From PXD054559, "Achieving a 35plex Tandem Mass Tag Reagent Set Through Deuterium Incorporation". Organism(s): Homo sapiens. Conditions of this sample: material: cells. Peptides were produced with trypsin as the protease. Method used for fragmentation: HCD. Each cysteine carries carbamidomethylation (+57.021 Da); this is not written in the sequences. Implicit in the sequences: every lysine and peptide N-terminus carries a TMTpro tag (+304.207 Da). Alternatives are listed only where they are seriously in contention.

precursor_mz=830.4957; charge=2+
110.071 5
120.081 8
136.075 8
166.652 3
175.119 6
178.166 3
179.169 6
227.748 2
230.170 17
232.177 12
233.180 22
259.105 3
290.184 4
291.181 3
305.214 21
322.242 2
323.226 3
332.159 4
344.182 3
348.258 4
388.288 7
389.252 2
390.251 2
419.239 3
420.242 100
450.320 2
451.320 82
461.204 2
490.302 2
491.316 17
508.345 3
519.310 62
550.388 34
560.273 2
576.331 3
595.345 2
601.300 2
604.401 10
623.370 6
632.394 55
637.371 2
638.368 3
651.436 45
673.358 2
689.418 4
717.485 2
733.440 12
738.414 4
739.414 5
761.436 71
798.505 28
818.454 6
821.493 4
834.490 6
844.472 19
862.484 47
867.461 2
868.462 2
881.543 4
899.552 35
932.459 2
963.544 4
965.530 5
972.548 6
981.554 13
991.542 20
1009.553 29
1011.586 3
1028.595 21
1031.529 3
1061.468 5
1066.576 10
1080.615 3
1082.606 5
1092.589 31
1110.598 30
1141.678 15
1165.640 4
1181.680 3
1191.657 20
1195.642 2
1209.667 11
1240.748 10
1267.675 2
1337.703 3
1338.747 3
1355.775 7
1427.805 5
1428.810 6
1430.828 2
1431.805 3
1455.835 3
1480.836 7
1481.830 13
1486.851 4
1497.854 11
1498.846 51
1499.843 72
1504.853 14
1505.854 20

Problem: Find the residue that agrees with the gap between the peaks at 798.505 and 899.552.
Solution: The step is 101.047; threonine (T) has residue mass 101.048 and matches it.

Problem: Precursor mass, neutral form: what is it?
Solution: Result 1658.977 Da; calc: (m/z − 1.00728) × 2.

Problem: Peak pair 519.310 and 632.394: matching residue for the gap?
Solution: The observed gap, 113.084, agrees with the residue mass of leucine or isoleucine (L/I), 113.084.

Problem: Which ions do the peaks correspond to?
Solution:
451.320  y(1)+
550.388  y(2)+
651.436  y(3)+
798.505  y(4)+
899.552  y(5)+
1028.595  y(6)+
1141.678  y(7)+
1240.748  y(8)+
420.242  b(1)+
519.310  b(2)+
632.394  b(3)+
761.436  b(4)+
862.484  b(5)+
1009.553  b(6)+
1110.598  b(7)+
1209.667  b(8)+
881.543  y(5)-H2O+
844.472  b(5)-H2O+
991.542  b(6)-H2O+
1092.589  b(7)-H2O+
1191.657  b(8)-H2O+
491.316  a(2)+
604.401  a(3)+
733.440  a(4)+
834.490  a(5)+
981.554  a(6)+
1082.606  a(7)+
1181.680  a(8)+
821.493  parent-H2O++
344.182  internal LET
120.081  F immonium
305.214  whole tag

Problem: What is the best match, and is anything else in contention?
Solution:
1. DVLETFTVK | firm

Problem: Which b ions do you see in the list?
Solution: b1, b2, b3, b4, b5, b6, b7 and b8.

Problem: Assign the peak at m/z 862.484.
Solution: The peak at m/z 862.484 is b(5)+: the first 5 residues (DVLET), charge 1+.

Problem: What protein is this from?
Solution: CD9 antigen (CD9, P21926), residues 171 to 179.

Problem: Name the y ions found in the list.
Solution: y1, y2, y3, y4, y5, y6, y7 and y8.